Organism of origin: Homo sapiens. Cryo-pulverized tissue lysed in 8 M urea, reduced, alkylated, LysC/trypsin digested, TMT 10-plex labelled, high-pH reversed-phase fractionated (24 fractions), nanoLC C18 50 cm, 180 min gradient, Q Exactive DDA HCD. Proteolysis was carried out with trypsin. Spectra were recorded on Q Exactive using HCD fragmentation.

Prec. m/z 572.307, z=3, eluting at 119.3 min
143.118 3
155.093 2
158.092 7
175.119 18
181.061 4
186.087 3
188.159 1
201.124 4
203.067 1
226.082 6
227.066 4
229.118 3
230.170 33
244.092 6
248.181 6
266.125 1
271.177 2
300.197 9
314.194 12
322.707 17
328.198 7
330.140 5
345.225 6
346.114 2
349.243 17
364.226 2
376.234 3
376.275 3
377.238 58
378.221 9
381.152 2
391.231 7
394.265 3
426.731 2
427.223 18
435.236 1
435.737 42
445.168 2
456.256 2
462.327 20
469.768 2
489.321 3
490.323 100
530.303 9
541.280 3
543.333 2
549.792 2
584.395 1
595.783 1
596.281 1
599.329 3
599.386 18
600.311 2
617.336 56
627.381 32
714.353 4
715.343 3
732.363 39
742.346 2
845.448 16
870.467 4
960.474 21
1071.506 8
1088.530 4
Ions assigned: y1 = 175.119, y3 = 345.225, y5 = 530.303, y6 = 617.336, y7 = 732.363, y8 = 845.448, y9 = 960.474, y10 = 1088.530, b1 = 377.238, b2 = 490.323, b3 = 627.381, b3^2 = 314.194, b4^2 = 378.221, b5 = 870.467, b5^2 = 435.737, b7^2 = 549.792, b11^2 = 714.353, y1-17 = 158.092, y2-17 = 271.177, y3-17 = 328.198, y4-17 = 456.256, y6-18 = 599.329, y6-17 = 600.311, y7-17 = 715.343, y10-17 = 1071.506, b5-18^2 = 426.731, b5-17^2 = 427.223, b7-17^2 = 541.280, a1 = 349.243, a2 = 462.327, a3 = 599.386, GQ internal = 186.087, DI-28 internal = 201.124, DS internal = 203.067, DI internal = 229.118, QD internal = 244.092, HQ internal = 266.125, SGQG internal = 330.140, HQD internal = 381.152, intact tag = 230.170
Candidates:
* (+229.16)-FLHQDIDSGQGIR (near certain, 99%)
Mods: a TMT 6/10/11-plex tag on the N-terminus; Share of listed intensity explained: 87%; Backbone bonds with an ion: 11 of 12; Observed mass: 1713.899 Da; Residues the ladder does not order: G9-Q10